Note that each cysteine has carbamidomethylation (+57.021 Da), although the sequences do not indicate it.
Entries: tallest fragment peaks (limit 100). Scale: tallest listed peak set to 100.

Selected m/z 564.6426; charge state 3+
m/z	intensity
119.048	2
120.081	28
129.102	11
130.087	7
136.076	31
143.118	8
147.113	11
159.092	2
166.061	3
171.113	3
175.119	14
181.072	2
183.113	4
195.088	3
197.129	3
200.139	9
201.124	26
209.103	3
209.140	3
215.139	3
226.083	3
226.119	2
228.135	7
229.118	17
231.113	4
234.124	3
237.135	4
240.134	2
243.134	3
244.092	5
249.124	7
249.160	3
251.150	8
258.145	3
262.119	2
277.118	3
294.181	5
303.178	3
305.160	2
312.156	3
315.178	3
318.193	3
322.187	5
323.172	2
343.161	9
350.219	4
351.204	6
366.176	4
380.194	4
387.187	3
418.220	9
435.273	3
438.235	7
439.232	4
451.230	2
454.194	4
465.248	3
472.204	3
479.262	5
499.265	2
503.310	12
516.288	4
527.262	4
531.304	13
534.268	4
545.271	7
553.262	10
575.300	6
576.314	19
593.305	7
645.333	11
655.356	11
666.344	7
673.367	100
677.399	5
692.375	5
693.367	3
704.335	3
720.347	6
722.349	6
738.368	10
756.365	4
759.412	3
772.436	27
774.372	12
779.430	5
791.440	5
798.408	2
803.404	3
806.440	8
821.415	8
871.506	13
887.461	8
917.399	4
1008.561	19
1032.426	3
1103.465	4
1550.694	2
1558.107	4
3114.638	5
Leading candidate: VENIDIHVVPPQGFK
Est. probability: 0.99
Other candidates: none close
Modified residues: none
Chemical formula: C78H122N20O22
Precursor mass error: +1.0 ppm
Intensity explained: 55%
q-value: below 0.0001
Protein match: acylphosphatase (acyP, A0A0B7GRG1)
Protein positions: 74-88
Order not fixed by the main ion series: V1-E2, I4-I6
Peaks accounted for:
120.08 imm F
129.10 y1-18
130.09 y1-17
147.11 y1
197.13 int(VP)
200.14 int(NI-28)
201.12 a2
209.14 int(HV-28)
226.08 int(EN-18)
226.12 int(PQ)
228.14 int(NI)
229.12 b2
237.14 int(HV)
240.13 y4^2
244.09 int(EN)
251.15 int(IH)
294.18 y2
323.17 int(PPQ)
343.16 b3
350.22 int(IHV)
351.20 y3
366.18 int(DIH)
380.19 int(PPQG)
438.24 b4-18
465.25 int(DIHV)
472.20 int(ENID)
479.26 y4
527.26 int(PPQGF)
553.26 b5-18
576.31 y5
666.34 b6-18
673.37 y6
772.44 y7
803.40 b7-18
821.42 b7
871.51 y8
1008.56 y9

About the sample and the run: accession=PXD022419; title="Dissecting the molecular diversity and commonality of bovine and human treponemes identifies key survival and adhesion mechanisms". Conditions of this sample: organism: Treponema phagedenis; material: cell pellet. Digest: trypsin. These spectra were measured on Q Exactive.